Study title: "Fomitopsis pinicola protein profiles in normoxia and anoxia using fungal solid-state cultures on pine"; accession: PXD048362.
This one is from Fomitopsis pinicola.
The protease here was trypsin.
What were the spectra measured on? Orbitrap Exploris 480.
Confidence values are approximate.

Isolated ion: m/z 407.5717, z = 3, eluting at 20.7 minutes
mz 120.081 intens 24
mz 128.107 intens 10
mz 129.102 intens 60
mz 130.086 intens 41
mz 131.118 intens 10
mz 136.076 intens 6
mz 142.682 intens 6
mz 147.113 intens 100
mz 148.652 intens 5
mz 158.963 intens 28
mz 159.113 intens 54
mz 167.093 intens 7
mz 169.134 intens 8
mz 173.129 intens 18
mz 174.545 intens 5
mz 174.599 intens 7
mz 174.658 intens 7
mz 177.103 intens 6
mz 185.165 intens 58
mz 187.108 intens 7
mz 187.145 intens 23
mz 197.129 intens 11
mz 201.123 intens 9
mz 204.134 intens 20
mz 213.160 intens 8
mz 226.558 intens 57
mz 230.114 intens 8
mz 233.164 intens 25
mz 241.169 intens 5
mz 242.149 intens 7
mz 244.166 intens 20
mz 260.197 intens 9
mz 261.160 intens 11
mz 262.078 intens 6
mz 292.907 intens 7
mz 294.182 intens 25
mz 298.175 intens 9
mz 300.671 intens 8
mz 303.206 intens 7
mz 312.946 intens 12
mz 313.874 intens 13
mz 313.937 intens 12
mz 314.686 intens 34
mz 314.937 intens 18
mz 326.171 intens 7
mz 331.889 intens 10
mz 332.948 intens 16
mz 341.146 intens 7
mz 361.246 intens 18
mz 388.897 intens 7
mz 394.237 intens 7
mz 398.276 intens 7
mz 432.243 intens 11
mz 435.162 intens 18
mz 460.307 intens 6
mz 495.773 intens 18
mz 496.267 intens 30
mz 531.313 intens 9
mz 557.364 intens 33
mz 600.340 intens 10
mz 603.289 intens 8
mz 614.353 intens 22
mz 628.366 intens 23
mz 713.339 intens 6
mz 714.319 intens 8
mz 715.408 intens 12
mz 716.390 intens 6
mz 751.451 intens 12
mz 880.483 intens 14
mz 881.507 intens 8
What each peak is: 147.113: y1 +K, 260.197: y2 +I, 361.246: y3 +T, 460.307: y4 +V, 557.364: y5 +P, 751.451: y7 +GH, 880.483: y8 +E, 213.160: b2 +VL, 129.102: y1-H2O, 130.086: y1-NH3, 432.243: y8-NH3++, 495.773: y9-H2O++, 496.267: y9-NH3++, 185.165: a2, 298.175: internal-PVT
Peptide call: VLQEGHPVTIK
Est. probability: 99%
Cleavages seen: 8 of 10 | Observed mass: 1219.693 Da | Stretches of unproven order: V1-L2, G5-H6